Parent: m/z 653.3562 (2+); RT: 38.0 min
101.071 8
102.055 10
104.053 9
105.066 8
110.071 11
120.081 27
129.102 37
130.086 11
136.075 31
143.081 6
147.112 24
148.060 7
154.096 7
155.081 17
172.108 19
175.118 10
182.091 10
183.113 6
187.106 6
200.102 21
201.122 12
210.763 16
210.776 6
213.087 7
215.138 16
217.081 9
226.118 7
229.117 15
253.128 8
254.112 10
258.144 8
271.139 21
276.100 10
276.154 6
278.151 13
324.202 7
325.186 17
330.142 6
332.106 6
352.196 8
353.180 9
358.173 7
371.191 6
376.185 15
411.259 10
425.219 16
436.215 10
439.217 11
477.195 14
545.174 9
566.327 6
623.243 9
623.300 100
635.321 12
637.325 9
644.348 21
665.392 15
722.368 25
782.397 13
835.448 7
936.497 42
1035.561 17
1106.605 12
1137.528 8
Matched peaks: 623.300: y5; 936.497: y8; 129.102: y1-H2O; 136.075: immonium Y; 722.368: y6; 147.112: y1; 271.139: b3; 200.102: b2; 644.348: precursor-H2O 2+; 172.108: a2; 1035.561: y9; 215.138: internal TL; 665.392: b7-H2O; 477.195: internal PSYE; 201.122: internal VT; 1106.605: y10; 130.086: y1-NH3; 439.217: y3; 182.091: b2-H2O; 411.259: internal TLVP; 254.112: b3-NH3; 102.055: immonium E; 353.180: b4-NH3; 101.071: a1; 258.144: y2-H2O; 253.128: b3-H2O; 352.196: b4-H2O; 835.448: y7; 143.081: internal AA; 566.327: b6-H2O; 276.154: y2; 183.113: internal VT-H2O
Best match: QAAVTLVPSYEK
Reliability: 0.99
Chemical formula: C59H96N14O19
Intensity explained: 63%
Precursor neutral mass: 1304.698 Da
Residues the ladder does not order: Q1-A2, P8-S9

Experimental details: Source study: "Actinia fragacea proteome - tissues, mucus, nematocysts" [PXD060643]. The sample was taken from Actinia fragacea. Experimental condition: extract: SDT buffer protein extract, trypsin digest. The peptides come from proteins digested with trypsin. Measured on Q Exactive HF.